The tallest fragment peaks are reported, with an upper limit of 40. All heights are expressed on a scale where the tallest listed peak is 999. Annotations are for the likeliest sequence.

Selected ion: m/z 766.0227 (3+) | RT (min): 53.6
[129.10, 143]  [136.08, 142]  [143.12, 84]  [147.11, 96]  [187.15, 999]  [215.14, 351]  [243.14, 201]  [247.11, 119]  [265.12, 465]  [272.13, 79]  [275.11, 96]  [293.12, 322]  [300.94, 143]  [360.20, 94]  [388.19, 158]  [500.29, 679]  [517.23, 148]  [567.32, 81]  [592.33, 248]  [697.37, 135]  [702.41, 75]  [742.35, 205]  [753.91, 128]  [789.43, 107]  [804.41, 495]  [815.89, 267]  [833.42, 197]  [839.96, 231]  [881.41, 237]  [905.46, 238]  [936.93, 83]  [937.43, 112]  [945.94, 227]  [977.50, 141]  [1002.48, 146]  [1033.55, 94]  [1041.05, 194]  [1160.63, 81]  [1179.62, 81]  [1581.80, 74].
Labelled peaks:
136.08	Imm-Y
215.14	IE-CO internal
243.14	IE internal
265.12	a2
275.11	b2-H2O
293.12	b2
388.19	b3-H2O
517.23	b4-H2O
592.33	y5
742.35	y13²⁺
804.41	y7
815.89	y14²⁺
881.41	y15²⁺
905.46	y8
936.93	y16-H2O²⁺
937.43	y16-NH3²⁺
945.94	y16²⁺
1002.48	y17²⁺
1033.55	y9
Likeliest peptide: EYIEMFGDDYKTPDGFNVR [99%]
PTMs: none | Elemental formula: C103H146N24O34S | Calculated mass: 2295.0154 Da | Bonds covered: 9 of 18 | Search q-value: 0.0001 | Residues the ladder does not order: E1-Y2, G7-Y10, P13-D14, G15-R19

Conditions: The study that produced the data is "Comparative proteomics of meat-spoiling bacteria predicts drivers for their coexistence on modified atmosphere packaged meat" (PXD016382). Sample conditions: material: bacterial cells; medium: meat simulation medium; time: exponential growth phase. Protein cleavage by trypsin. The peptide ions were fragmented by HCD; the mass spectrometer was Q Exactive HF-X.